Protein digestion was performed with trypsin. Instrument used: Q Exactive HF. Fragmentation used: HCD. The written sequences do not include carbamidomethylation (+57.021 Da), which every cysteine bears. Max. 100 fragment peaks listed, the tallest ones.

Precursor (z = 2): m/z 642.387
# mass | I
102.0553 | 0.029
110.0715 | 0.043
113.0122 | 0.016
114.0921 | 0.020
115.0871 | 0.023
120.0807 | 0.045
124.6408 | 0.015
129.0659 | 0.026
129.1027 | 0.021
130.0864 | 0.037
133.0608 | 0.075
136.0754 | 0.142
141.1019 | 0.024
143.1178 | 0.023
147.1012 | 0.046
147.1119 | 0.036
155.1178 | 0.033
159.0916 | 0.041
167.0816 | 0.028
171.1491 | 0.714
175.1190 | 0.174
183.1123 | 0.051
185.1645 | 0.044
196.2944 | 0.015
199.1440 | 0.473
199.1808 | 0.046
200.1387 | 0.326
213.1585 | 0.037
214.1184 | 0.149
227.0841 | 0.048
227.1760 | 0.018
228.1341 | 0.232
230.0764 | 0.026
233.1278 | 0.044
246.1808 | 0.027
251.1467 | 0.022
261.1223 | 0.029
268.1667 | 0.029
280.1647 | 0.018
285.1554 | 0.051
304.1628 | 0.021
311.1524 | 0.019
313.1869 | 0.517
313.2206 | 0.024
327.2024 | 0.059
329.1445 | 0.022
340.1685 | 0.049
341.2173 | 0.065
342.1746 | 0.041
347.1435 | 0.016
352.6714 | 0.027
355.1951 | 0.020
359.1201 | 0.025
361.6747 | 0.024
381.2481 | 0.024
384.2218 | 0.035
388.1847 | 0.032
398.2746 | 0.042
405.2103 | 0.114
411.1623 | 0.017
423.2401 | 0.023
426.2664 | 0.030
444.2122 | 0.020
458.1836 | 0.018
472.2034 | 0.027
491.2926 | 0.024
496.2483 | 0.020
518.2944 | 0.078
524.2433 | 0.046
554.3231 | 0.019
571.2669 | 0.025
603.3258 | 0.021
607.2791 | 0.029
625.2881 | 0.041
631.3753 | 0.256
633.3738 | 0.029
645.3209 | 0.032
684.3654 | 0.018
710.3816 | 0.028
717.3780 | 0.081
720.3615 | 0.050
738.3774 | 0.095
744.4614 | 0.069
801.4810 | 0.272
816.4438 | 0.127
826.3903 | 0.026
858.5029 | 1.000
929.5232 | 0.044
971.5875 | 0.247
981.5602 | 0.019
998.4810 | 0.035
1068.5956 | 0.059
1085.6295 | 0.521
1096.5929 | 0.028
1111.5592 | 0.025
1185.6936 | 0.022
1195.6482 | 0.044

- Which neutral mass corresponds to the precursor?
  1282.759 Da, which is the difference m/z − 1.00728 multiplied by 2.

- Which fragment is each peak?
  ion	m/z
y1 +R	175.12
y2 +E	304.16
y3 +T	405.21
y4 +I	518.29
y5 +L	631.38
y6 +I	744.46
y7 +G	801.48
y8 +G	858.50
y9 +L	971.59
y10 +N	1085.63
b2 +VV	199.14
b3 +N	313.19
b4 +L	426.27
y3-NH3	388.18
y10-NH3	1068.60
a2	171.15
a4	398.27
int(IL-CO)	199.18
int(NL-CO)	200.14
int(VN)	214.12
int(IL)	227.18
int(NL)	228.13
int(NLG)	285.16
int(VNL)	327.20
int(LGGI)	341.22
int(NLGG)	342.17
int(VNLG)	384.22
Imm-E	102.06

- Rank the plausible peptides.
  VVNLGGILITER
P(correct): 99%
Another precursor seems to contribute: GTDHITLPYIVNDELVK [z=3] - y1 147.11, y2 246.18, b4 411.16, b5 524.24, y6 717.38, b7 738.38, y7 816.44, y8 929.52